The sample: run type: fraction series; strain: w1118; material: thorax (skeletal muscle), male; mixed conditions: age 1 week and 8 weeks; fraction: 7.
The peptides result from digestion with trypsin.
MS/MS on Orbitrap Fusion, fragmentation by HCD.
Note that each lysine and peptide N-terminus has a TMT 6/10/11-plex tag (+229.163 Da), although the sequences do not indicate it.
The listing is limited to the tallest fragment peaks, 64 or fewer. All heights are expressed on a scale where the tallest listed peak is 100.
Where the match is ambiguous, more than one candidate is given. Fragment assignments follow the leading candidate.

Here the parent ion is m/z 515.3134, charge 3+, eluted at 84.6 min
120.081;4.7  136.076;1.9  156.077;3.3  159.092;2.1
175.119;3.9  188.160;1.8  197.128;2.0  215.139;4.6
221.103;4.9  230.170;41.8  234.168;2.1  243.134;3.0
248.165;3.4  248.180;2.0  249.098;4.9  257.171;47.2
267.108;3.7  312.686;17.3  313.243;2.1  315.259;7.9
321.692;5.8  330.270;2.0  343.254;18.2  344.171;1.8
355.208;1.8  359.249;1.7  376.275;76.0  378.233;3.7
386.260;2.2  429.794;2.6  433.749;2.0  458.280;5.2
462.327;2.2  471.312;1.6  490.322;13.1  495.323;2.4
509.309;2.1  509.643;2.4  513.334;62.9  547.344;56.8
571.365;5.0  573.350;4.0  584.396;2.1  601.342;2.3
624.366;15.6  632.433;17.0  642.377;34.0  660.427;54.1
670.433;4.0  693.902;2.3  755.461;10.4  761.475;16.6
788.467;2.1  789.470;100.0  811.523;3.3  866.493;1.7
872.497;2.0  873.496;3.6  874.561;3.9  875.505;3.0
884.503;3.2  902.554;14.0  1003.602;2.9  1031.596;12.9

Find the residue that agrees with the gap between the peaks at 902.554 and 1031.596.
A difference of 129.042 is observed; it matches glutamate (E), residue mass 129.043.

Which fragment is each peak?
376.275 y1, 513.334 y2, 257.171 y2 2+, 642.377 y3, 321.692 y3 2+, 755.461 y4, 378.233 y4 2+, 884.503 y5, 601.342 y8 2+, 343.254 b1, 490.322 b2, 547.344 b3, 660.427 b4, 789.470 b5, 902.554 b6, 1031.596 b7, 359.249 y1-NH3, 495.323 y2-H2O, 624.366 y3-H2O, 312.686 y3-H2O 2+, 866.493 y5-H2O, 433.749 y5-H2O 2+, 315.259 a1, 462.327 a2, 632.433 a4, 761.475 a5, 874.561 a6, 1003.602 a7, 509.309 precursor-H2O 3+, 215.139 internal LE-CO, 243.134 internal LE, 249.098 internal EH-H2O, 267.108 internal EH, 120.081 imm. F, 230.170 cleaved tag, 509.643 precursor-H2O 3+ iso1

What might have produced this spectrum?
{"LFGLEIEHK": 0.99}

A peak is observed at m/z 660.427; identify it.
The m/z 660.427 peak is b4, meaning the first 4 residues (LFGL), charge 1+.